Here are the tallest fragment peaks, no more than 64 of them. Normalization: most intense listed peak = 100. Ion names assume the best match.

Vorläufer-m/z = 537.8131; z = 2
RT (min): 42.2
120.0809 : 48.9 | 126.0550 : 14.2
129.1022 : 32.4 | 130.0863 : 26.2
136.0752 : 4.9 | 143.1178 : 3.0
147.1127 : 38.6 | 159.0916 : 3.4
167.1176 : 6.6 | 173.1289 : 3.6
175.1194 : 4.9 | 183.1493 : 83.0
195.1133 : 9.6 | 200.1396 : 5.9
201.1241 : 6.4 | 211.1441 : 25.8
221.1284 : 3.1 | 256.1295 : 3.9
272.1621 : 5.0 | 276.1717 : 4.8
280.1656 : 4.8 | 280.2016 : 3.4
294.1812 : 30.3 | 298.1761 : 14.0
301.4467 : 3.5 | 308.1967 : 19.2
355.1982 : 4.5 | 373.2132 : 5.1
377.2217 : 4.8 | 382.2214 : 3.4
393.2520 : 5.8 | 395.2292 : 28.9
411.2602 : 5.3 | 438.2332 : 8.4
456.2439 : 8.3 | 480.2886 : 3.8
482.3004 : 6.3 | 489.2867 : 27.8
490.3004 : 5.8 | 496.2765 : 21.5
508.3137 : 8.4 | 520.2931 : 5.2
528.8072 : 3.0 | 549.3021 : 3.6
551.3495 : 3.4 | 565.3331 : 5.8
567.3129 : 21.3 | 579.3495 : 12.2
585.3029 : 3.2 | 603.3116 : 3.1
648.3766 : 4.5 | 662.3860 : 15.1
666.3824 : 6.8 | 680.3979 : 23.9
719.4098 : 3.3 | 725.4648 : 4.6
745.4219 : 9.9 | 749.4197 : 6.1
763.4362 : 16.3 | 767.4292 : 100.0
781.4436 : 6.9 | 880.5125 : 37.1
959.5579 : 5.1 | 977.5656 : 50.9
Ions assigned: 147.1127 (y1 +K) | 294.1812 (y2 +F) | 496.2765 (y4 +TT) | 567.3129 (y5 +A) | 767.4292 (y7 +SL) | 880.5125 (y8 +I) | 977.5656 (y9 +P) | 489.2867 (y9 2+) | 195.1133 (b2 +PP) | 308.1967 (b3 +I) | 395.2292 (b4 +S) | 508.3137 (b5 +L) | 579.3495 (b6 +A) | 680.3979 (b7 +T) | 781.4436 (b8 +T) | 129.1022 (y1-H2O) | 130.0863 (y1-NH3) | 276.1717 (y2-H2O) | 549.3021 (y5-H2O) | 749.4197 (y7-H2O) | 959.5579 (y9-H2O) | 377.2217 (b4-H2O) | 490.3004 (b5-H2O) | 662.3860 (b7-H2O) | 763.4362 (b8-H2O) | 167.1176 (a2) | 280.2016 (a3) | 528.8072 (precursor-H2O 2+) | 173.1289 (internal IS-CO) | 183.1493 (internal PI-CO) | 201.1241 (internal IS) | 211.1441 (internal PI) | 272.1621 (internal SLA) | 280.1656 (internal PIS-H2O) | 298.1761 (internal PIS) | 411.2602 (internal PISL) | 482.3004 (internal PISLA) | 120.0809 (immonium F)
Leading candidate: PPISLATTFK [firm]
Mods: none
Calculated mass: 1073.6121 Da
Intensity explained: 85%
Backbone bonds with an ion: 9 of 9
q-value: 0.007
Protein: Cystathionine gamma-lyase (CTH, A0A9L0R180)
Protein positions: 66-75
Termini: one end was not made by the enzyme

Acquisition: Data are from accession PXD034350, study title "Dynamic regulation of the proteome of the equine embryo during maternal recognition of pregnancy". organism=Equus caballus. Experimental condition: material: embryo (conceptus). Peptides were generated by digestion with trypsin. These are HCD spectra acquired on Q Exactive HF.